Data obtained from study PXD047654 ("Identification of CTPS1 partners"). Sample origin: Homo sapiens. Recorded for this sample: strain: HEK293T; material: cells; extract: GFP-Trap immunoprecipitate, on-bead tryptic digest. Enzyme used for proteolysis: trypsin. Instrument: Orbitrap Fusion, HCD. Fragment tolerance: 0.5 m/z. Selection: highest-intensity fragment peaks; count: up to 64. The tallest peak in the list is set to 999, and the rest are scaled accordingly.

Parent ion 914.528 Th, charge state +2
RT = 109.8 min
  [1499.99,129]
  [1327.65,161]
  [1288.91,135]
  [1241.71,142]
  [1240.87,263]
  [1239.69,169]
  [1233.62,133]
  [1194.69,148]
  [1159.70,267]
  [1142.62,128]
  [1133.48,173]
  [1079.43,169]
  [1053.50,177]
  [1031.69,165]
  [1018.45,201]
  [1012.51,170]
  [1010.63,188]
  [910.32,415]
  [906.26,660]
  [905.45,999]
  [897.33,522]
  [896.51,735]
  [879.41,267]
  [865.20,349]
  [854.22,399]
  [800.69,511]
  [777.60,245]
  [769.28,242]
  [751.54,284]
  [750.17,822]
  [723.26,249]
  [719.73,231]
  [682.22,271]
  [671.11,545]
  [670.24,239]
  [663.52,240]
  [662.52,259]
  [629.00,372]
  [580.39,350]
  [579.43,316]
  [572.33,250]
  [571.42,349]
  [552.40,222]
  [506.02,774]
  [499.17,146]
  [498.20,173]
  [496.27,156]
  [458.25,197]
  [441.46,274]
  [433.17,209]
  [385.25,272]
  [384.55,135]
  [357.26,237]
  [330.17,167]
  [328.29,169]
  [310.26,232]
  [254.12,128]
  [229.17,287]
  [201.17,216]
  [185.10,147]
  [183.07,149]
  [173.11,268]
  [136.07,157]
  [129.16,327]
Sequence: VETPLEEAIKFLTPLK - 99%
Modifications: none
Elemental formula: C86H142N18O25
Calculated mass: 1827.0394 Da
Intensity explained: 30%
Bond coverage: 8 of 15
From protein: N-alpha-acetyltransferase 15, NatA auxiliary subunit (NAA15, Q9BXJ9)
Position in protein: 650-665
Taxon: Homo sapiens
Residues whose order the peaks leave open: P4-L5, E7-F11, P14-K16
Annotation: 129.16 (y1-H2O) | 201.17 (a2) | 229.17 (b2) | 330.17 (b3) | 357.26 (y3) | 458.25 (y4) | 571.42 (y5) | 580.39 (y10(2+)) | 750.17 (y13(2+)) | 800.69 (y14(2+)) | 865.20 (y15(2+)) | 905.45 (p-H2O(2+)) | 1142.62 (y10-NH3) | 1159.70 (y10) | 1239.69 (b11-H2O) | 1288.91 (y11)